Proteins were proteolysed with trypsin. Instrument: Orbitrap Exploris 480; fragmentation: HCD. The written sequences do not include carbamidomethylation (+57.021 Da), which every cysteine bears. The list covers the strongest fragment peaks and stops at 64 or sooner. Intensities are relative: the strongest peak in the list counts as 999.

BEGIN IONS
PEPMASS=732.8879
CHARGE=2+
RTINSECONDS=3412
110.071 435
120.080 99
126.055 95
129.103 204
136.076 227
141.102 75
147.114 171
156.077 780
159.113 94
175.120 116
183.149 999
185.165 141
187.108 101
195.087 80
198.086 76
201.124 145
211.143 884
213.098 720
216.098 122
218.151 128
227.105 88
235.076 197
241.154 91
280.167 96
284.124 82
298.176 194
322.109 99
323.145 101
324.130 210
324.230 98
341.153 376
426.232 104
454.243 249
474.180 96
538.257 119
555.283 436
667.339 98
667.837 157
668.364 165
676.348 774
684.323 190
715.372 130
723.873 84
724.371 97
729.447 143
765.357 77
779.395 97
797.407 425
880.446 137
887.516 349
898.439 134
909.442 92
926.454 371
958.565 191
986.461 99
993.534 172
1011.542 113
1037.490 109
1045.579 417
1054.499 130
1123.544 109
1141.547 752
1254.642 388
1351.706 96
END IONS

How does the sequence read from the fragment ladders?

A precursor at m/z 732.8879 with charge 2+ means a neutral mass of 1463.761 Da.

y series, reading in from the C-terminus, initial value water plus a proton (19.018):
y1 156.077: +137.059 = H
y2 213.098: +57.021 = G
y3 341.153: +128.055 = Q
y4 454.243: +113.090 = L/I
y5 555.283: +101.040 = T
y? 926.454: +371.171 = a gap of unknown composition
y? 1054.499: +128.045 = Q
y? 1141.547: +87.048 = S
y? 1254.642: +113.095 = L/I
y? 1351.706: +97.064 = P
The gap from the last y ion to the whole peptide (MH+) is 113.06, which corresponds to L/I

b series, read from the N-terminus, beginning at a proton (1.007):
b2 211.143: +210.136 = a gap, perhaps L/I + P
b3 324.230: +113.087 = L/I
b? 668.364: +344.134 = a gap of unknown composition
b? 797.407: +129.043 = E
b? 1011.542: +214.135 = a gap, perhaps L/I + T

Joining the ladders at b 668.364 and y 926.454: 129.04 = E
Joining the ladders at b 797.407 and y 555.283: 113.09 = L/I

Calculated mass 1463.762 Da; matched peptide IPLSQEEITLQGH. The masses do not tell L from I, so that choice is not read from the ladders.

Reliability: high
Fragment assignments: 110.071 H immonium; 156.077 y1; 183.149 a2; 195.087 y2-H2O; 198.086 internal SQ-H2O; 201.124 internal LS; 211.143 b2; 213.098 y2; 216.098 internal SQ; 280.167 internal PLS-H2O; 298.176 internal PLS; 323.145 y3-H2O; 324.130 y3-NH3; 324.230 b3; 341.153 y3; 426.232 internal PLSQ; 454.243 y4; 474.180 internal SQEE; 538.257 y5-NH3; 555.283 y5; 667.339 y12-H2O²⁺; 667.837 y12-NH3²⁺; 668.364 b6; 676.348 y12²⁺; 684.323 internal PLSQEE; 723.873 precursor-H2O²⁺; 724.371 precursor-NH3²⁺; 779.395 b7-H2O; 797.407 b7; 909.442 y8-NH3; 926.454 y8; 993.534 b9-H2O; 1011.542 b9; 1037.490 y9-NH3; 1054.499 y9; 1123.544 y10-H2O; 1141.547 y10; 1254.642 y11; 1351.706 y12